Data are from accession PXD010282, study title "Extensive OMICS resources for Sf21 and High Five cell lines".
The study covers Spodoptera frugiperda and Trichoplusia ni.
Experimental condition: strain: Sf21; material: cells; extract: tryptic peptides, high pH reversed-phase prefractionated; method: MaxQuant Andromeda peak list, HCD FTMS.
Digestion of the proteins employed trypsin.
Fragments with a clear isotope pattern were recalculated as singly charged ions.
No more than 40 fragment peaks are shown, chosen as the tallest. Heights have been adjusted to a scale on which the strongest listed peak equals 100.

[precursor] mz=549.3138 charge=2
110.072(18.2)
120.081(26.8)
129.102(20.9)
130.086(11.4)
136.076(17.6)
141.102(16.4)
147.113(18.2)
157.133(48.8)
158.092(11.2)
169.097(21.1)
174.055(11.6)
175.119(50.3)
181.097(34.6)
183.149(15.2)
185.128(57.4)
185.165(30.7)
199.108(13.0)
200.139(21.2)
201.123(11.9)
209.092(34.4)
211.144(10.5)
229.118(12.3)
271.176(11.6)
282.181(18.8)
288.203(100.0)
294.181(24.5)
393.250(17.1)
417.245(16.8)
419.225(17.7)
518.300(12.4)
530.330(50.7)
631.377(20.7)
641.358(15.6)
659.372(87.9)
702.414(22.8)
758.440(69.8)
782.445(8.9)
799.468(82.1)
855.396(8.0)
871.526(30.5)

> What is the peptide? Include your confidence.
EPIVEIEIR
ID confidence: high, 99%

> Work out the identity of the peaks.
| m/z | ion |
|---|---|
| 288.20 | y2 |
| 659.37 | y5 |
| 758.44 | y6 |
| 530.33 | y4 |
| 175.12 | y1 |
| 209.09 | b2-H2O |
| 871.53 | y7 |
| 417.25 | y3 |
| 641.36 | y5-H2O |
| 183.15 | internal PI-CO |
| 199.11 | a2 |
| 229.12 | internal VE |
| 201.12 | internal VE-CO |
| 271.18 | y2-NH3 |
| 158.09 | y1-NH3 |
| 211.14 | internal PI |

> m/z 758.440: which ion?
m/z 758.440 is identified as y6, representing the last 6 residues (VEIEIR), charge 1+.

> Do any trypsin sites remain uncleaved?
No missed cleavages.

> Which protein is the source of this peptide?
Coatomer subunit gamma (LOC118280356, A0A2H1WIN6, Spodoptera frugiperda), residues 589 to 597.

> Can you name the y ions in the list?
y1, y2, y3, y4, y5, y6 and y7.